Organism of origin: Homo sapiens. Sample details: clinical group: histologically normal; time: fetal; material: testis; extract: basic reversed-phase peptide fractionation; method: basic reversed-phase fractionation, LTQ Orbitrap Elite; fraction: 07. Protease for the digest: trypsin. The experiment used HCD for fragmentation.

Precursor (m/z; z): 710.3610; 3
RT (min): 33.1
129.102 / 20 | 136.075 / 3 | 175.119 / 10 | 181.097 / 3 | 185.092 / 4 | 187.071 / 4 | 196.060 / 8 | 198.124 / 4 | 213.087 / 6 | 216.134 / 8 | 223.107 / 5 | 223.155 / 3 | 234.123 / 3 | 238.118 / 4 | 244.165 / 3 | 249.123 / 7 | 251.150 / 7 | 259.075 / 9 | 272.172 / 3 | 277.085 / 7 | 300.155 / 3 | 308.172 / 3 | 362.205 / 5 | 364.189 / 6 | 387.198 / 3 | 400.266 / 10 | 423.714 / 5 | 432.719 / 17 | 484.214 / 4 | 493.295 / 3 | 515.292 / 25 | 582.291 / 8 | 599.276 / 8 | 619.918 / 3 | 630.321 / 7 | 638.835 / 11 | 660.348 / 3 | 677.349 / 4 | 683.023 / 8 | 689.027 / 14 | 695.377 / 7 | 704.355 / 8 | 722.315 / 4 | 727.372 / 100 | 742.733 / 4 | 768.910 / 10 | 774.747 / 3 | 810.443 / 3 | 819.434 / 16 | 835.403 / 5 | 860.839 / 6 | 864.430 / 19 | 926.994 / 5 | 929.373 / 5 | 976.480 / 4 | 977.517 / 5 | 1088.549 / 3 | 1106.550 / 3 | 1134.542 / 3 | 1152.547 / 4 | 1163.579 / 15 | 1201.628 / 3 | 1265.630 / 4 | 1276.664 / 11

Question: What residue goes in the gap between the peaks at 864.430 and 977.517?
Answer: The residue mass of leucine or isoleucine (L/I) is 113.084, which matches the gap of 113.087.

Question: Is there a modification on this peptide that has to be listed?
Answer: Yes, list oxidation on M2.

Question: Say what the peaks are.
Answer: y1-18 = 129.102 | int GE = 187.071 | int SK-18 = 198.124 | b2-64 = 213.087 | int SK = 216.134 | int LH-28 = 223.155 | y2 = 244.165 | int TF = 249.123 | int LH = 251.150 | b2-18 = 259.075 | b2 = 277.085 | int IGE = 300.155 | int TFI = 362.205 | y6^2 = 364.189 | y3 = 400.266 | y7-18^2 = 423.714 | y7^2 = 432.719 | int PDDR = 484.214 | y4 = 515.292 | y10^2 = 582.291 | y5 = 630.321 | y11^2 = 638.835 | parent-64^3 = 689.027 | y12^2 = 695.377 | parent-18^3 = 704.355 | b6-18 = 722.315 | y6 = 727.372 | y13^2 = 768.910 | y14^2 = 819.434 | b7-18 = 835.403 | y7 = 864.430 | y16^2 = 926.994 | y8 = 977.517 | y9-18 = 1088.549 | y9 = 1106.550 | b10-18 = 1134.542 | b10 = 1152.547 | y10 = 1163.579 | y11 = 1276.664

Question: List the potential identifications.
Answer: EM[+15.9949]SKTFIIGELHPDDRPK, 0.99

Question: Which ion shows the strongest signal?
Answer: The ion observed at m/z 727.372 is y6. It represents the last 6 residues (PDDRPK), charge 1+.

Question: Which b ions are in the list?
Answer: b2 and b10.

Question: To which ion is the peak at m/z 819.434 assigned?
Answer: What appears at m/z 819.434 is y14^2, namely the last 14 residues (TFIIGELHPDDRPK), charge 2+.